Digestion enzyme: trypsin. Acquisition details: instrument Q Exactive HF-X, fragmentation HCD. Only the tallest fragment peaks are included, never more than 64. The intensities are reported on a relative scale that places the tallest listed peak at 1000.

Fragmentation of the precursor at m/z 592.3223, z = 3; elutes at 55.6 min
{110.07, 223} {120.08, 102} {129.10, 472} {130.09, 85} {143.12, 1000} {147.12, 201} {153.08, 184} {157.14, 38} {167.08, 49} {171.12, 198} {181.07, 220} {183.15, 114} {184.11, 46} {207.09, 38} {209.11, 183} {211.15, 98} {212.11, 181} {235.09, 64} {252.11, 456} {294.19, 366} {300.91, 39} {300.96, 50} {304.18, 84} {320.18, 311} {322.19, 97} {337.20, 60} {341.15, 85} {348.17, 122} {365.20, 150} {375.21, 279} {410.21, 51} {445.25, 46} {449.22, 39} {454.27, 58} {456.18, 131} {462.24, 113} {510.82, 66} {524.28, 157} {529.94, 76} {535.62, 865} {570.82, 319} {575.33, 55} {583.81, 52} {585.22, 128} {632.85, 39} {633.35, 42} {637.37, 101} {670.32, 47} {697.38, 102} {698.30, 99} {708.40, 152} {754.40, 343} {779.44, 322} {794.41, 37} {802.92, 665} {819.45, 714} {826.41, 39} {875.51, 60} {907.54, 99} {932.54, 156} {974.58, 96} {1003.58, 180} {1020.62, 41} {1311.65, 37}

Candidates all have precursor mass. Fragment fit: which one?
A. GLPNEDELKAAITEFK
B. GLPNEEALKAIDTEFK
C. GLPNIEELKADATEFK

Choice A (GLPNEDELKAAITEFK). Count of matched b and y ions: 15 for A, 8 for B and 7 for C.

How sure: 99%
Annotation: 120.08 (immonium F) | 129.10 (y1-H2O) | 130.09 (y1-NH3) | 143.12 (a2) | 147.12 (y1) | 171.12 (b2) | 294.19 (y2) | 341.15 (internal-PNE) | 454.27 (y8++) | 456.18 (internal-PNED) | 510.82 (y9++) | 524.28 (y4) | 535.62 (y14+++) | 585.22 (internal-PNEDE) | 632.85 (y11++) | 637.37 (y5) | 697.38 (y12++) | 698.30 (internal-PNEDEL) | 708.40 (y6) | 754.40 (y13++) | 779.44 (y7) | 794.41 (y14-NH3++) | 802.92 (y14++) | 907.54 (y8) | 1020.62 (y9)